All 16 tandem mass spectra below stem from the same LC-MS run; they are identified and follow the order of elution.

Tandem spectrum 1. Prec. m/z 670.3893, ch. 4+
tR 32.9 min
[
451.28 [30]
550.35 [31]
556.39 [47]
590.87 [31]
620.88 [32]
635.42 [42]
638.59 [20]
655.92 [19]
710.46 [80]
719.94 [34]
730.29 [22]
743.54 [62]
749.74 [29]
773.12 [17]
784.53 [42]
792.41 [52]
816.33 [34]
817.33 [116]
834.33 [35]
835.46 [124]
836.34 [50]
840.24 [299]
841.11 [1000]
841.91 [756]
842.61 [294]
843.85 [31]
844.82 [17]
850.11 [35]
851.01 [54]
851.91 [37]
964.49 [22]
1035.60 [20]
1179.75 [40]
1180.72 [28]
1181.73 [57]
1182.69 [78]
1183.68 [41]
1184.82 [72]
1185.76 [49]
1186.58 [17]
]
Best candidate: [TMTpro]-GEQK[TMTpro]EEEEK[TMTpro]EVK[TMTpro] [0.90]
PTMs: a TMTpro tag on the N-terminus, a TMTpro tag on K4, a TMTpro tag on K9 and a TMTpro tag on K12; Observed mass: 2677.528 Da; Residues whose order the peaks leave open: G1-E5, K9-E10
Fragment annotation: 451.28 = y1 | 550.35 = y2 | 556.39 = y4++ | 590.87 = b5++ | 620.88 = y5++ | 710.46 = b10+++ | 719.94 = b7++ | 784.53 = b8++

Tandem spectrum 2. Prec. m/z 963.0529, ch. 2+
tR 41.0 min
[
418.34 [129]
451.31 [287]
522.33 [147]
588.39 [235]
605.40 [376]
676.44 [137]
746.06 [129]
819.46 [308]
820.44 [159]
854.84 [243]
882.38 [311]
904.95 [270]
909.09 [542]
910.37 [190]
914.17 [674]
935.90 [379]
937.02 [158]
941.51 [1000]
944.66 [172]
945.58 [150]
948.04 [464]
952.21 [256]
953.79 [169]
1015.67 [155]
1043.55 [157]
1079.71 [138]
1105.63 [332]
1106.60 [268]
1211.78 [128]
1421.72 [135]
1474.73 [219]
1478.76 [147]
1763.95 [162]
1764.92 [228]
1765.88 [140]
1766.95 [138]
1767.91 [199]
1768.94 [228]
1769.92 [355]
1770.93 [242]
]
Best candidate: [TMTpro]-AAGPGGGSLASSSVAK[TMTpro] [0.90]
PTMs: a TMTpro tag on the N-terminus and a TMTpro tag on K16; Observed mass: 1924.091 Da; Residues whose order the peaks leave open: A1-A2, P4-A10, S11-V14
Fragment annotation: 451.31 = y1 | 522.33 = y2 | 882.38 = y6 | 1043.55 = b10 | 1421.72 = y13 | 1474.73 = b15 | 1478.76 = y14

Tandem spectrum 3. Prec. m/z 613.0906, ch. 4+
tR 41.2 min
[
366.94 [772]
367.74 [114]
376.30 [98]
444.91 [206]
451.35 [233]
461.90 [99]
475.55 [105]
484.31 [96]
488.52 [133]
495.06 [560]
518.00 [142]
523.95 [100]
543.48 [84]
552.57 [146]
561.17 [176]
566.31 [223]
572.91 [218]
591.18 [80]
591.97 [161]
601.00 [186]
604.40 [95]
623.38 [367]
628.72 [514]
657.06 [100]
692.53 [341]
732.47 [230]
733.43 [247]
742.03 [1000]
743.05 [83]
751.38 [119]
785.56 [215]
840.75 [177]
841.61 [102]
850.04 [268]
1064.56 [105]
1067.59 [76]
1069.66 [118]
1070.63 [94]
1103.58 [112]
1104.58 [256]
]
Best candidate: [TMTpro]-DK[TMTpro]YEPAAVSEQGDK[TMTpro] [0.99]
PTMs: a TMTpro tag on the N-terminus, a TMTpro tag on K2 and a TMTpro tag on K14; Observed mass: 2448.333 Da; Residues whose order the peaks leave open: D1-E4, P5-A6
Fragment annotation: 376.30 = y4++ | 451.35 = y1 | 484.31 = y6++ | 566.31 = y2 | 572.91 = b4++ | 623.38 = y3 | 657.06 = b6++ | 692.53 = b7++ | 742.03 = b8++ | 751.38 = y4 | 785.56 = b9++ | 850.04 = b10++

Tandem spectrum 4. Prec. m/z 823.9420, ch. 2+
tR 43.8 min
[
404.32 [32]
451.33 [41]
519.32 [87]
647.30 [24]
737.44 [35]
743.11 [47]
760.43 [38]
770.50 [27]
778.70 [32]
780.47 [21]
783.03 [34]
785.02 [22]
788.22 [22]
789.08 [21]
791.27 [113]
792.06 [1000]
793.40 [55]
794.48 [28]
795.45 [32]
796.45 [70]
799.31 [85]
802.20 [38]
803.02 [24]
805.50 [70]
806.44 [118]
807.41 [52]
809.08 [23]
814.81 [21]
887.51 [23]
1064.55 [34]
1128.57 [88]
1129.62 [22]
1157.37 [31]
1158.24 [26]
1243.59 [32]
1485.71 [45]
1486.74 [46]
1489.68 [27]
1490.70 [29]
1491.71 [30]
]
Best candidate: [TMTpro]-VDGALC[Carbamidomethyl]M[Oxidation]EK[TMTpro] [0.90]
PTMs: a TMTpro tag on the N-terminus, carbamidomethylation on C6, oxidation on M7 and a TMTpro tag on K9; Observed mass: 1645.869 Da; Residues whose order the peaks leave open: G3-A4, C6-E8
Fragment annotation: 404.32 = b1 | 451.33 = y1 | 519.32 = b2 | 647.30 = b4 | 760.43 = b5 | 887.51 = y4 | 1128.57 = y7 | 1129.62 = y7 isotope | 1243.59 = y8

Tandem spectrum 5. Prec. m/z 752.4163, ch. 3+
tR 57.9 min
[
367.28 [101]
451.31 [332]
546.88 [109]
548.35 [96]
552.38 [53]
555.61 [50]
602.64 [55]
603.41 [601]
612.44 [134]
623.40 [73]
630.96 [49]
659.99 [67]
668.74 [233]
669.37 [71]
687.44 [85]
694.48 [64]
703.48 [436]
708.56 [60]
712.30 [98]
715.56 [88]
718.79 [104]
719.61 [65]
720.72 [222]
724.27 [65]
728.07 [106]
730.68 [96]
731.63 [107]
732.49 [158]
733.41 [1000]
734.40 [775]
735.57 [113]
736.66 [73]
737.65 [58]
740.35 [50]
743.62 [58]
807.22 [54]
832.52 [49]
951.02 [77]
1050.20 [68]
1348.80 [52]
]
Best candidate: [TMTpro]-ASEGASSESLLSVPGQK[TMTpro] [0.90]
PTMs: a TMTpro tag on the N-terminus and a TMTpro tag on K17; Observed mass: 2254.227 Da; Residues whose order the peaks leave open: A1-S6, S7-L10, P14-Q16
Fragment annotation: 367.28 = y4++ | 451.31 = y1 | 546.88 = b9-H2O++ | 603.41 = b10-H2O++ | 612.44 = b10++ | 659.99 = b11-H2O++ | 668.74 = b11++ | 703.48 = b12-H2O++ | 712.30 = b12++ | 715.56 = y4-H2O | 733.41 = y4 | 807.22 = b6

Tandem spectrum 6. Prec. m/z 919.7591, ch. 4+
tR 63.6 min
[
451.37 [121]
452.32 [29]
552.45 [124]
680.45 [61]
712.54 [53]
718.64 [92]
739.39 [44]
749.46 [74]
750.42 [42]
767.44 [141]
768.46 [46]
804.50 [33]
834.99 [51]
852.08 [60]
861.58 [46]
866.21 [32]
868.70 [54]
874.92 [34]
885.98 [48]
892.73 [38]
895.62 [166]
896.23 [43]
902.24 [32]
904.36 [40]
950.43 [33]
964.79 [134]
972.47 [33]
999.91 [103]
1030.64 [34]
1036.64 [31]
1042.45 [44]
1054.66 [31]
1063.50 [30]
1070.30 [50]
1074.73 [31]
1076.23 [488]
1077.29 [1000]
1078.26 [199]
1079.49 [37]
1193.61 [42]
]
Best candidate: [TMTpro]-SQESLTENPSETLK[TMTpro]PATSISSISQTK[TMTpro] [0.90]
PTMs: a TMTpro tag on the N-terminus, a TMTpro tag on K14 and a TMTpro tag on K26; Observed mass: 3675.007 Da; Residues whose order the peaks leave open: S1-N8, P9-K14, P15-I19, S20-I22
Fragment annotation: 451.37 = y1 | 452.32 = y1 isotope | 552.45 = y2 | 680.45 = y3 | 749.46 = y4-H2O | 767.44 = y4 | 768.46 = y4 isotope | 852.08 = b13-H2O++ | 1036.64 = y7-H2O | 1054.66 = y7 | 1077.29 = b14++ | 1193.61 = b8

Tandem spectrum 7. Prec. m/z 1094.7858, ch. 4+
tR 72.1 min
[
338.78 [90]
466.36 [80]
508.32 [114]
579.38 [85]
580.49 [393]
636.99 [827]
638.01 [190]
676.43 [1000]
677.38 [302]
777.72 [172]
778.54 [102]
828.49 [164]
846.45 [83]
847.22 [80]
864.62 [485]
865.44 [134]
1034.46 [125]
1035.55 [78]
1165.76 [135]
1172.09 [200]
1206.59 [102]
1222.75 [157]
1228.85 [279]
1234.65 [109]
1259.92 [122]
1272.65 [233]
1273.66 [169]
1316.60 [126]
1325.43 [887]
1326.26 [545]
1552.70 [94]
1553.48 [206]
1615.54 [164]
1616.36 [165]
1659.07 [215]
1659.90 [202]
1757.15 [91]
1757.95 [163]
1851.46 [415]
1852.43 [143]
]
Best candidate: [TMTpro]-THLC[Carbamidomethyl]DVEIPGQGPMC[Carbamidomethyl]ESNSTMPGPSLESPVSTPAGK[TMTpro] [0.90]
PTMs: a TMTpro tag on the N-terminus, carbamidomethylation on C4, carbamidomethylation on C15 and a TMTpro tag on K36; Observed mass: 4375.114 Da; Residues whose order the peaks leave open: T1-D5, V6-E7, P9-N18, S19-M21, P22-E27, P29-V30, G35-K36
Fragment annotation: 338.78 = y4++ | 466.36 = b5++ | 508.32 = y2 | 579.38 = y3 | 580.49 = b7++ | 636.99 = b8++ | 676.43 = y4 | 677.38 = y4 isotope | 777.72 = y5 | 778.54 = y5 isotope | 864.62 = y6 | 865.44 = y6 isotope | 1165.76 = b18++ | 1272.65 = b8 | 1273.66 = b8 isotope | 1325.43 = b21++ | 1552.70 = y28++ | 1615.54 = b27++ | 1659.07 = b28++ | 1757.15 = b30++

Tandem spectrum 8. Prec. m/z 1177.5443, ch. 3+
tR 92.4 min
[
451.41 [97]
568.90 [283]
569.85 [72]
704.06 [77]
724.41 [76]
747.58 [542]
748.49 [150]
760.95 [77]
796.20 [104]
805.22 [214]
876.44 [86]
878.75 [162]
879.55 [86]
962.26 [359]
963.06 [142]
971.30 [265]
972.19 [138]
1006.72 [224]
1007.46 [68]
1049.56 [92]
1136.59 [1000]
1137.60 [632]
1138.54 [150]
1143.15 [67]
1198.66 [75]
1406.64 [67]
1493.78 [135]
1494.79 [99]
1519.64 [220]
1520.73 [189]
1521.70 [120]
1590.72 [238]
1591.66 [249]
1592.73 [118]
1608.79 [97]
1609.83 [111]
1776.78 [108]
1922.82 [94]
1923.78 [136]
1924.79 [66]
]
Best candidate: [TMTpro]-EFC[Carbamidomethyl]QC[Carbamidomethyl]DFDIAGQFDPM[Oxidation]IPDAEC[Carbamidomethyl]LK[TMTpro] [0.90]
PTMs: a TMTpro tag on the N-terminus, carbamidomethylation on C3, carbamidomethylation on C5, oxidation on M16, carbamidomethylation on C22 and a TMTpro tag on K24; Observed mass: 3529.611 Da; Residues whose order the peaks leave open: E1-D8, G11-Q12, P15-I17, P18-E21, C22-L23
Fragment annotation: 451.41 = y1 | 568.90 = y7++ | 704.06 = b8++ | 724.41 = y3 | 747.58 = y10++ | 805.22 = y11++ | 878.75 = y12++ | 962.26 = b13++ | 971.30 = y14++ | 1006.72 = y15++ | 1136.59 = y7 | 1137.60 = y7 isotope | 1406.64 = b8 | 1493.78 = y10 | 1494.79 = y10 isotope | 1519.64 = b9 | 1520.73 = b9 isotope | 1590.72 = b10 | 1591.66 = b10 isotope | 1608.79 = y11 | 1609.83 = y11 isotope | 1922.82 = b13

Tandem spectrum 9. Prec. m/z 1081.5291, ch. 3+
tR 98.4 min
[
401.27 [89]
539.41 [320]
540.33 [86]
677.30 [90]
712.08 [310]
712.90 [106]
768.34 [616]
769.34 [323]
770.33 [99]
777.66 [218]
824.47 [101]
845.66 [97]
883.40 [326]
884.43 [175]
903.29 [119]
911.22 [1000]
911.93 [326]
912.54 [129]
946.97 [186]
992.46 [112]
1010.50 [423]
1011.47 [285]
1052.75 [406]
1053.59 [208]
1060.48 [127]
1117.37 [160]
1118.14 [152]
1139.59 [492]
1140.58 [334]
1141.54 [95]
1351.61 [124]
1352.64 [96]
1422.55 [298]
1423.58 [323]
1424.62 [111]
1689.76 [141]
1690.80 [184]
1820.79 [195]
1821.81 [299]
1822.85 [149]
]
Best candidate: [TMTpro]-YLGDASVEPDPLQMPTFPPDYGFPER [0.90]
PTMs: a TMTpro tag on the N-terminus; Observed mass: 3241.565 Da; Residues whose order the peaks leave open: Y1-A5, S6-V7, P9-D10, P11-Q13, P15-F17, Y21-F23, P24-R26
Fragment annotation: 401.27 = y3 | 539.41 = y9++ | 712.08 = y12++ | 768.34 = y6 | 769.34 = y6 isotope | 777.66 = y13++ | 824.47 = b5 | 845.66 = b13++ | 883.40 = y7 | 884.43 = y7 isotope | 911.22 = b14++ | 992.46 = b7-H2O | 1010.50 = b7 | 1011.47 = b7 isotope | 1052.75 = y18++ | 1060.48 = y9-NH3 | 1117.37 = y19++ | 1139.59 = b8 | 1140.58 = b8 isotope | 1351.61 = b10 | 1352.64 = b10 isotope | 1422.55 = y12 | 1423.58 = y12 isotope | 1689.76 = b13 | 1690.80 = b13 isotope | 1820.79 = b14

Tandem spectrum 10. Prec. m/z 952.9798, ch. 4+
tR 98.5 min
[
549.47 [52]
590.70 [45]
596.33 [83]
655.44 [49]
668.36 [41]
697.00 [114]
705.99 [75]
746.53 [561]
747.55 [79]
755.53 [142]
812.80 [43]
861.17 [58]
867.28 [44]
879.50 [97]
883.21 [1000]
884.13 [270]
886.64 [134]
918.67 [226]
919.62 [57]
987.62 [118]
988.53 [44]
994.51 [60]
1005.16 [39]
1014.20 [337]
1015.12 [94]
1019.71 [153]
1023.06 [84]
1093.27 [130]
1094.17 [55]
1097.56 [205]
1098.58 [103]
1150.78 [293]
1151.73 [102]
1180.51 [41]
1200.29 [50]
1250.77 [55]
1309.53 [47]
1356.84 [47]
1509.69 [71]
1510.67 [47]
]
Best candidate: [TMTpro]-GFSPSVDWETVDFDSAPSIQELPVQSAITEPR [0.90]
PTMs: a TMTpro tag on the N-terminus; Observed mass: 3807.890 Da; Residues whose order the peaks leave open: G1-S3, P4-V6, D14-S15, P17-L22, P23-R32
Fragment annotation: 549.47 = y10++ | 596.33 = b3 | 668.36 = y6-H2O | 746.53 = b11-H2O++ | 755.53 = b11++ or y7-H2O | 879.50 = b6 | 883.21 = y16++ | 886.64 = b13++ | 918.67 = y17++ | 987.62 = b15++ | 994.51 = b7 | 1014.20 = b16-H2O++ | 1019.71 = y19++ | 1023.06 = b16++ | 1093.27 = y20++ | 1097.56 = y10 | 1098.58 = y10 isotope | 1150.78 = y21++ | 1180.51 = b8 | 1200.29 = y22++ | 1250.77 = y23++ | 1309.53 = b9 | 1356.84 = b22++

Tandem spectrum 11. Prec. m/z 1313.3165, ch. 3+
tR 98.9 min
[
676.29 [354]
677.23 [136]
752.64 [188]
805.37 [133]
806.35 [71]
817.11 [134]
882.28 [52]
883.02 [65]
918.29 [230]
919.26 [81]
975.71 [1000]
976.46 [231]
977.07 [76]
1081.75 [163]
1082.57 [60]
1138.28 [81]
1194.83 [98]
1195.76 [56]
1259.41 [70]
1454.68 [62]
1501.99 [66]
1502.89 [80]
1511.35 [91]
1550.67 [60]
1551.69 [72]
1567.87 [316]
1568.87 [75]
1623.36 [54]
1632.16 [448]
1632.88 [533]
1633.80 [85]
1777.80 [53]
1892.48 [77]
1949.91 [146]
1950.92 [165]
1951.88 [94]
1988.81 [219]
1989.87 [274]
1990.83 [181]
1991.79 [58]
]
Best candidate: [TMTpro]-K[TMTpro]TQQFFDEMADPDLLEESSSLLEPSEMGR [0.90]
PTMs: a TMTpro tag on the N-terminus and a TMTpro tag on K1; Observed mass: 3936.928 Da; Residues whose order the peaks leave open: K1-D7, A10-D11, P12-D13, E17-S20, P24-R29
Fragment annotation: 676.29 = y6 | 677.23 = y6 isotope | 752.64 = b7++ | 805.37 = y7 | 806.35 = y7 isotope | 817.11 = b8++ | 882.28 = b9++ | 918.29 = y8 or b10++ | 975.71 = b11++ | 1081.75 = b13++ | 1138.28 = b14++ | 1194.83 = b15++ | 1259.41 = b16++ | 1454.68 = b20++ | 1501.99 = b21-H2O++ | 1632.16 = b23++ | 1632.88 = b8 | 1633.80 = b8 isotope | 1949.91 = b11 | 1950.92 = b11 isotope | 1988.81 = y18 | 1989.87 = y18 isotope

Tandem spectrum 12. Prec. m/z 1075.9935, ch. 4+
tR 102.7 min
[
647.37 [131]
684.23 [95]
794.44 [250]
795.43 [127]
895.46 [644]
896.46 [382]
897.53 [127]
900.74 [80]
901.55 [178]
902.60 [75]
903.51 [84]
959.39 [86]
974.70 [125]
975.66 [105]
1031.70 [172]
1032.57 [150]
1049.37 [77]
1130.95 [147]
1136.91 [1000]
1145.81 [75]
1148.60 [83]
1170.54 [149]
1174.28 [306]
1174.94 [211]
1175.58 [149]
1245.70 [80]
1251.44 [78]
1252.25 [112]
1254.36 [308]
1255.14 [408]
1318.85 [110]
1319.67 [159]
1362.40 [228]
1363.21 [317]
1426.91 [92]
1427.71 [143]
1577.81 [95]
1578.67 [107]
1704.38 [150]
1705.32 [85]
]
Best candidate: [TMTpro]-GWVFTPGVDDAESEC[Carbamidomethyl]GLDNFGDFDWVIENHGVEQR [0.90]
PTMs: a TMTpro tag on the N-terminus and carbamidomethylation on C15; Observed mass: 4299.945 Da; Residues whose order the peaks leave open: G1-W2, P6-G7, D9-A11, L17-D18, N19-F20, G21-R35
Fragment annotation: 647.37 = b3 | 794.44 = b4 | 795.43 = b4 isotope | 895.46 = b5 | 896.46 = b5 isotope | 974.70 = y16++ or b6-H2O | 1031.70 = y17++ | 1049.37 = b7 | 1145.81 = y19++ | 1148.60 = b8 | 1174.28 = y20++ | 1251.44 = b20++ | 1252.25 = y33+++ | 1254.36 = y21++ | 1318.85 = y22++ | 1362.40 = y23++ | 1426.91 = y24++ | 1578.67 = b12

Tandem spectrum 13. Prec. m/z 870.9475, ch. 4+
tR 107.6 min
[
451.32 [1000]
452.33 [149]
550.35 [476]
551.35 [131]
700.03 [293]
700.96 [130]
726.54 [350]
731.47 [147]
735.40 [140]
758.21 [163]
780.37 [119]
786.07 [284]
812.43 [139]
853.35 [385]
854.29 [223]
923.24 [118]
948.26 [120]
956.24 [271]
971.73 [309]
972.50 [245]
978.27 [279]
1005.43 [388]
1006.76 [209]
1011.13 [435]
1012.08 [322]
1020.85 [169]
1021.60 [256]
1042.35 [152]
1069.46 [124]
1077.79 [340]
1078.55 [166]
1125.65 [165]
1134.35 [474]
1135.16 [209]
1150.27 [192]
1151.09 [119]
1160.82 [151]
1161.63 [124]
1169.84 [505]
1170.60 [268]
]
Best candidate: [TMTpro]-EYGGTAGELDTATWNAVLLASEDDFVK[TMTpro] [0.90]
PTMs: a TMTpro tag on the N-terminus and a TMTpro tag on K27; Observed mass: 3479.761 Da; Residues whose order the peaks leave open: E1-E8, D10-T11, W14-A16, S21-F25
Fragment annotation: 451.32 = y1 | 452.33 = y1 isotope | 550.35 = y2 | 551.35 = y2 isotope | 786.07 = b13++ | 812.43 = y4 or b5 | 956.24 = y14++ | 971.73 = b16++ | 1006.76 = y15++ | 1020.85 = b17++ | 1042.35 = y16++ | 1069.46 = b8 | 1077.79 = b18++ | 1134.35 = b19++ | 1150.27 = y18++ | 1160.82 = b20-H2O++ | 1169.84 = b20++

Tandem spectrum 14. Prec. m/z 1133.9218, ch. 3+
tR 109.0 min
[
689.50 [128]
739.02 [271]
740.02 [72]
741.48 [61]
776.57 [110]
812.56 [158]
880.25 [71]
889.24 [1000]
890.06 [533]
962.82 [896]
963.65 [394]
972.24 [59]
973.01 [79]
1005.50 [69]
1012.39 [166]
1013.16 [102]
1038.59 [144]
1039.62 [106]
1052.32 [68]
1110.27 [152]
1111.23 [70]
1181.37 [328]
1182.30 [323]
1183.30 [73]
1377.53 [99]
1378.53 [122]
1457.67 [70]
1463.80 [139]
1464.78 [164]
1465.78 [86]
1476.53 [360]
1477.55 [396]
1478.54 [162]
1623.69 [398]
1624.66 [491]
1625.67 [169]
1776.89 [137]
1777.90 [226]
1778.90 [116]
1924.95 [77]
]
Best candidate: [TMTpro]-DSEDDGEEPVVFPESPLQSPTVLVAVLAR [0.90]
PTMs: a TMTpro tag on the N-terminus; Observed mass: 3398.744 Da; Residues whose order the peaks leave open: D1-E7, P9-V10, P13-S15, P16-S19, P20-V22, L23-R29
Fragment annotation: 689.50 = b10++ | 739.02 = b11++ | 741.48 = y7 | 812.56 = b12++ | 889.24 = y17++ | 962.82 = y18++ | 1012.39 = y19++ | 1038.59 = y10 | 1039.62 = y10 isotope | 1052.32 = b7 | 1110.27 = y21++ | 1181.37 = b8 | 1377.53 = b10 | 1463.80 = y14 | 1476.53 = b11 | 1477.55 = b11 isotope | 1623.69 = b12 | 1624.66 = b12 isotope | 1776.89 = y17

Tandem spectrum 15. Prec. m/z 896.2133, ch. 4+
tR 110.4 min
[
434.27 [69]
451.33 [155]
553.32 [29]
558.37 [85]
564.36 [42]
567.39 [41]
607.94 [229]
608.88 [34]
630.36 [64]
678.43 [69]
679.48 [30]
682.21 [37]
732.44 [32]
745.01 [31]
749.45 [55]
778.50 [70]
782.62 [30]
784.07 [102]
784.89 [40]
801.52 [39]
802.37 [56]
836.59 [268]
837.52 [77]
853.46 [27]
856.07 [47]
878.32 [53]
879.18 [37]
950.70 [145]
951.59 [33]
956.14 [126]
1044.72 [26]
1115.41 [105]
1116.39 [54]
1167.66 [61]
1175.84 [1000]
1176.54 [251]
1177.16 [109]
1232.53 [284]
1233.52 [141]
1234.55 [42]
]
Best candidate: [TMTpro]-EPVGDDESVPENVLSFDDLTADALANLK[TMTpro] [0.90]
PTMs: a TMTpro tag on the N-terminus and a TMTpro tag on K28; Observed mass: 3580.824 Da; Residues whose order the peaks leave open: E1-V3, G4-D5, D6-V9, P10-V13, L14-S15, F16-L24
Fragment annotation: 451.33 = y1 | 564.36 = y2 | 630.36 = b3 | 678.43 = y3 | 679.48 = y3 isotope | 732.44 = y4-NH3 | 749.45 = y4 | 802.37 = b5 | 836.59 = b13++ | 856.07 = y13++ | 956.14 = y15++ | 1115.41 = b8-H2O | 1116.39 = b8-H2O isotope | 1175.84 = y19++ | 1232.53 = b9 or b20++

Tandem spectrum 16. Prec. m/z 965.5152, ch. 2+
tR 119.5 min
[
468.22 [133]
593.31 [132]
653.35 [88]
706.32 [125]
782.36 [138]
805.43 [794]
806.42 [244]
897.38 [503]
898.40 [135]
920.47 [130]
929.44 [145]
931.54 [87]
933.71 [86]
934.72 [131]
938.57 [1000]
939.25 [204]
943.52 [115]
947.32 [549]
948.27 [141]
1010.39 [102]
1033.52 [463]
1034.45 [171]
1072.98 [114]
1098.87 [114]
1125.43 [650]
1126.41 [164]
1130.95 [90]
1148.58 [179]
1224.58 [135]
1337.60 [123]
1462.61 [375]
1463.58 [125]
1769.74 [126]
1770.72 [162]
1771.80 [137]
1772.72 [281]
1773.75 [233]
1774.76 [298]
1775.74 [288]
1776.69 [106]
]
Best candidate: [TMTpro]-YGQEDIDVIGLTFR [0.99]
PTMs: a TMTpro tag on the N-terminus; Observed mass: 1929.016 Da; Residues whose order the peaks leave open: G2-Q3, G10-R14
Fragment annotation: 468.22 = b1 | 593.31 = y5 | 653.35 = b3 | 706.32 = y6 | 782.36 = b4 | 805.43 = y7 | 806.42 = y7 isotope | 897.38 = b5 | 898.40 = b5 isotope | 920.47 = y8 | 1010.39 = b6 | 1033.52 = y9 | 1034.45 = y9 isotope | 1125.43 = b7 | 1126.41 = b7 isotope | 1148.58 = y10 | 1224.58 = b8 | 1337.60 = b9 | 1462.61 = y13 | 1463.58 = y13 isotope

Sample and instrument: Sample source (organism): Homo sapiens. Sample details: material: retina (macular punch inferior to fovea); mixed in multiplex: post-mortem interval 12 h and 18 h, 7 donors; fraction: high pH fraction 24% acetonitrile. Cleaved with trypsin. The peptide ions were fragmented by CID; the mass spectrometer was Orbitrap Eclipse. Expect fragment mass errors of up to 0.5 m/z.